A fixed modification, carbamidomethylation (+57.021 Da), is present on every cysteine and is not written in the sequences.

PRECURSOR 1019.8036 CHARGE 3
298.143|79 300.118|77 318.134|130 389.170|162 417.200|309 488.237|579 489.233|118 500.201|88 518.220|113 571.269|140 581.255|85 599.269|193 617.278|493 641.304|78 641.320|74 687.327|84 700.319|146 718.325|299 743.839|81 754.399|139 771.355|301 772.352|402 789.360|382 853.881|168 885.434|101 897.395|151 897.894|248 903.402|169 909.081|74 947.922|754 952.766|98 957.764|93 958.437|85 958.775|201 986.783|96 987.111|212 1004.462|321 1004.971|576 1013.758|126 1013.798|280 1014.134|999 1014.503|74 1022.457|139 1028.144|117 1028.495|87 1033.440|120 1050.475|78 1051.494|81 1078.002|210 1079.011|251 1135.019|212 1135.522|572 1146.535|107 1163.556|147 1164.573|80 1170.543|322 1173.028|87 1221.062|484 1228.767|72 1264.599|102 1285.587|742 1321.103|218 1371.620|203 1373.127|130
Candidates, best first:
- VSETAETANFITSYGDDGQSVMLHSNQR (secure, 99%)
Elemental formula: C127H197N37O49S | Error: +3.5 ppm | Intensity explained: 77% | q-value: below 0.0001 | Precursor neutral mass: 3056.389 Da
Fragment assignments: {"y5": 641.304, "y6": 754.399, "y7": 885.434, "y12": 1371.620, "y13^2": 743.839, "y14^2": 772.352, "y15^2": 853.881, "y16^2": 897.395, "y17^2": 947.922, "y18^2": 1004.462, "y19^2": 1078.002, "y20^2": 1135.019, "y21^2": 1170.543, "y22^2": 1221.062, "y23^2": 1285.587, "y26^3": 957.764, "y27^3": 986.783, "b4": 417.200, "b5": 488.237, "b6": 617.278, "b7": 718.325, "b8": 789.360, "b9": 903.402, "b10": 1050.475, "b11": 1163.556, "b12": 1264.599, "b25^2": 1321.103, "b3-H2O": 298.143, "b6-H2O": 599.269, "b7-H2O": 700.319, "b8-H2O": 771.355, "b10-NH3": 1033.440, "b11-NH3": 1146.535, "prec-H2O^3": 1013.798, "prec-NH3^3": 1014.134, "internal SETA": 389.170, "y16^2 iso1": 897.894, "y27^3 iso1": 987.111, "y18^2 iso1": 1004.971}

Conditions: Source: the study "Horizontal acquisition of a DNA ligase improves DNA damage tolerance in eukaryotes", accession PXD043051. The specimen is from Adineta vaga. Sample details: material: whole animal soluble protein extract. Proteins were subjected to digestion with trypsin. Note that the instrument was timsTOF Pro.